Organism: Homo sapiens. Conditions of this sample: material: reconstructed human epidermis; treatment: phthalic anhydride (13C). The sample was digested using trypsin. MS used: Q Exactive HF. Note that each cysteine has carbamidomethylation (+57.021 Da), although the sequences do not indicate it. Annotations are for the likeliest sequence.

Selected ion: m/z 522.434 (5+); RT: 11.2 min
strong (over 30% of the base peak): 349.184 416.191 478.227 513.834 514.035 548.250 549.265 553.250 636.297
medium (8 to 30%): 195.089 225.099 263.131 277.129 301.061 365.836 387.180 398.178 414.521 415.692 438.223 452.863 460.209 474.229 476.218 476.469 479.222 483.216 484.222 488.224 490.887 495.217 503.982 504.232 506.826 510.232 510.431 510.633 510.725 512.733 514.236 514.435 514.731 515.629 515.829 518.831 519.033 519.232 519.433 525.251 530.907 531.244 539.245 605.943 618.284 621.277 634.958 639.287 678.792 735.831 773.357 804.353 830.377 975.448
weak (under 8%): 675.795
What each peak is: 349.184 is y3, 478.227 is y4, 549.265 is y5, 636.297 is y6, 773.357 is y7, 387.180 is y7(2+), 830.377 is y8, 415.692 is y8(2+), 484.222 is y9(2+), 512.733 is y10(2+), 548.250 is y11(2+), 365.836 is y11(3+), 416.191 is b4, 553.250 is b5, 277.129 is b5(2+), 975.448 is b9, 488.224 is b9(2+), 621.277 is b11(2+), 414.521 is b11(3+), 678.792 is b12(2+), 452.863 is b12(3+), 618.284 is y6-H2O, 539.245 is y11-H2O(2+), 675.795 is y13-NH3(2+), 398.178 is b4-H2O, 479.222 is b9-H2O(2+), 525.251 is a5, 518.831 is precursor-H2O(5+), 519.033 is precursor-NH3(5+), 195.089 is internal-GH, 225.099 is internal-SH, 438.223 is internal-GSRH, 519.232 is precursor-NH3(5+) iso1, 519.433 is precursor-NH3(5+) iso2
Proposed peptide: DGSRHPTSHHEDR[+0.9840]AGHGHSAESSR
How sure: likely
Other possibilities: DGSRHPTSHHEDRAGHGHSAESSR selected as M+1 (long shot)
Either deamidation, or the instrument picked a heavier isotope.
Source protein: Filaggrin (FLG, P20930) | Position in protein: 3573-3596 | Protein's organism: Homo sapiens